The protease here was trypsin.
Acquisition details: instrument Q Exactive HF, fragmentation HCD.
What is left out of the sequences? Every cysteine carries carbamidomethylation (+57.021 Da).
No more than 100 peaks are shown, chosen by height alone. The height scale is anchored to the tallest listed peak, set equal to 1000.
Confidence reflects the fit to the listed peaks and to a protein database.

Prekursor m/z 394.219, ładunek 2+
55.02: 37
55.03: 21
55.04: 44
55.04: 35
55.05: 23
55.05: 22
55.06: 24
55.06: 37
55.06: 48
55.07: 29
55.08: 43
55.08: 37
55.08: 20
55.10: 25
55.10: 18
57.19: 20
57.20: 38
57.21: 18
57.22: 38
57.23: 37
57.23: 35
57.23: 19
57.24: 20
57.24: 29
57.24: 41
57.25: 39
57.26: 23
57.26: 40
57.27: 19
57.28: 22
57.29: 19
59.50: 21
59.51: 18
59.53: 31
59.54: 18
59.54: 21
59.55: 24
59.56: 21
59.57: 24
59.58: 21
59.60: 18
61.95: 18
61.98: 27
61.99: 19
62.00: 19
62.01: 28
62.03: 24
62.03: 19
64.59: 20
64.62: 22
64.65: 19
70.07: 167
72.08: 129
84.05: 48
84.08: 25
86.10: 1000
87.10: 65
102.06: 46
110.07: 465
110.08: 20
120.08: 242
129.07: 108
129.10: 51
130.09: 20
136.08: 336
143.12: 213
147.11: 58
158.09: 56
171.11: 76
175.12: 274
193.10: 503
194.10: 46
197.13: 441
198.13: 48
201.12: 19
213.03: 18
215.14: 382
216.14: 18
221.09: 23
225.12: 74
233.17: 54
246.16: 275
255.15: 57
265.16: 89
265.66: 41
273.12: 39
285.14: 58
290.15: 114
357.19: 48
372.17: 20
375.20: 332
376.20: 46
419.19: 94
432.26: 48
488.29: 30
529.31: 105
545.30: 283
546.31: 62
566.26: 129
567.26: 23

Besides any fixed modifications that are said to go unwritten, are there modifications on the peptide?
No modification to report.

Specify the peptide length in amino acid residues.
Number of residues: 7.

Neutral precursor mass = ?
That works out to 786.423 Da: (m/z − 1.00728) × 2.

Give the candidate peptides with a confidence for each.
- EIGLEAR - confident, 98%

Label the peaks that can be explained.
84.05 (imm. E-H2O), 86.10 (imm. L/I), 87.10 (imm. L/I+i), 102.06 (a1), 158.09 (y1-NH3), 175.12 (y1), 215.14 (a2), 216.14 (a2+i), 225.12 (b2-H2O), 246.16 (y2), 357.19 (y3-H2O), 375.20 (y3), 376.20 (y3+i), 488.29 (y4), 545.30 (y5), 546.31 (y5+i)

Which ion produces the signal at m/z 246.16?
Peak at m/z 246.16, assigned y2: the last 2 residues (AR), charge 1+.

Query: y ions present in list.
y1, y2, y3, y4 and y5.

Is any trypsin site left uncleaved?
None present.

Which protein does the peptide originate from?
C-1-tetrahydrofolate synthase, cytoplasmic (pug, O96553), residues 370 to 376; number of other genes with the same peptide: 1.